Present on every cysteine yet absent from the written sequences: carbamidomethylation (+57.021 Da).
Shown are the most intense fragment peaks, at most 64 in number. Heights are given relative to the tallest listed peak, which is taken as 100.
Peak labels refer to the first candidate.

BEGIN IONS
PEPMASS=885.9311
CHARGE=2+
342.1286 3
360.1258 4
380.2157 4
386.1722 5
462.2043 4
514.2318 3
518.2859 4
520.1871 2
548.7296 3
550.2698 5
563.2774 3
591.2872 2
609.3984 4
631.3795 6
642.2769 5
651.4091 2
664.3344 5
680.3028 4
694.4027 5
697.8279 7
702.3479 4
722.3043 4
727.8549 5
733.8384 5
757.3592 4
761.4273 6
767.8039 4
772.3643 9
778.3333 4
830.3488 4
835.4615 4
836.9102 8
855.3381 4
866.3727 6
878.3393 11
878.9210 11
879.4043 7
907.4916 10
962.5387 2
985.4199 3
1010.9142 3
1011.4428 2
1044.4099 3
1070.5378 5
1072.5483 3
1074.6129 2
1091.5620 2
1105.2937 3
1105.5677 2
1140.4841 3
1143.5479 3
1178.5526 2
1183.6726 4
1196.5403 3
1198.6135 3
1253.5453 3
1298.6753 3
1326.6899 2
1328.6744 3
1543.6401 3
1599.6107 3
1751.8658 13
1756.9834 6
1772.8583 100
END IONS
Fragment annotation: 518.2859: y3 +EK[hydroxyisobutyryl]R; 631.3795: y4 +I; 907.4916: y6 +FE; 1070.5378: y7 +Y; 1198.6135: y8 +Q; 1326.6899: y9 +Q; 1011.4428: b8; 1140.4841: b9 +E; 591.2872: y8-NH3^2
Putative peptide: VESEQQYFEIEK[hydroxyisobutyryl]R, 0.40; alternatively something unlisted, 0.60
Observed mass: 1769.848 Da

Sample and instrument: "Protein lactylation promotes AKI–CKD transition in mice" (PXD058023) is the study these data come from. The sample derives from Mus musculus. The sample: material: kidney. The peptides come from proteins digested with trypsin. The measurements were made on timsTOF Pro. Peaks come from MaxQuant's processed lists, in which most multiply charged fragments are given as 1+.